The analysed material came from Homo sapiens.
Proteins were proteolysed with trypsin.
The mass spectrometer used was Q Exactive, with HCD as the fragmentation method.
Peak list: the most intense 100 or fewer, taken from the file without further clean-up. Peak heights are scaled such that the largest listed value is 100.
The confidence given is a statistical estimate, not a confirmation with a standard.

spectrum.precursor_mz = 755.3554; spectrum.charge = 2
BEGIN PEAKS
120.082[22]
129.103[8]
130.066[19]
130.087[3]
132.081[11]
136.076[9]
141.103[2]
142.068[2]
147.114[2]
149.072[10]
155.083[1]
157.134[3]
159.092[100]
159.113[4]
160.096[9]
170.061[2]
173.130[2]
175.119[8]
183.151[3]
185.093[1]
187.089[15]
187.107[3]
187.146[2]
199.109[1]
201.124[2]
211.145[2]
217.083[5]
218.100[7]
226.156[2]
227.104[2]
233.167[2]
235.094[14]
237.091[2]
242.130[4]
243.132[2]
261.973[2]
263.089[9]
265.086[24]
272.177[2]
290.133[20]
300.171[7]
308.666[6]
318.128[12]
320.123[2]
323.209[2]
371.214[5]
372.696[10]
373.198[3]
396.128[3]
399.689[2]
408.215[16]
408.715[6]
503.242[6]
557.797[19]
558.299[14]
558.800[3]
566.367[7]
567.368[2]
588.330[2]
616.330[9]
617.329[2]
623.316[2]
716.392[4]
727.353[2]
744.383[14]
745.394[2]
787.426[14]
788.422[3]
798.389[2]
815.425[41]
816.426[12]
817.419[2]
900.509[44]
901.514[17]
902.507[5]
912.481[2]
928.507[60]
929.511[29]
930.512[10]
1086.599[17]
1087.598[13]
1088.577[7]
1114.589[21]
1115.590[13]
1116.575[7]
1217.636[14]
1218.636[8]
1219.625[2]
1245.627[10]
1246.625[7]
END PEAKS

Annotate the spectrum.
159.092 W immonium, 160.096 W immonium 13C, 235.094 int MM-CO, 263.089 int MM, 265.086 y(2), 272.177 int IW-CO, 290.133 int WM-CO, 300.171 int IW, 318.128 int WM, 372.696 b(6)^2+, 373.198 b(6)^2+ 13C, 396.128 y(3), 408.215 b(7)^2+, 408.715 b(7)^2+ 13C, 503.242 b(4), 557.797 b(9)^2+, 558.299 b(9)^2+ 13C, 558.800 b(9)^2+ 13C2, 588.330 a(5), 616.330 b(5), 617.329 b(5) 13C, 623.316 b(10)^2+, 716.392 a(6), 727.353 b(6)-NH3, 744.383 b(6), 787.426 a(7), 788.422 a(7) 13C, 798.389 b(7)-NH3, 815.425 b(7), 816.426 b(7) 13C, 900.509 a(8), 901.514 a(8) 13C, 928.507 b(8), 929.511 b(8) 13C, 930.512 b(8) 13C2, 1086.599 a(9), 1087.598 a(9) 13C, 1114.589 b(9), 1115.590 b(9) 13C, 1217.636 a(10), 1218.636 a(10) 13C, 1245.627 b(10), 1246.625 b(10) 13C

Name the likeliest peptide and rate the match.
RMNTLQAIWMMD
Estimated confidence: firm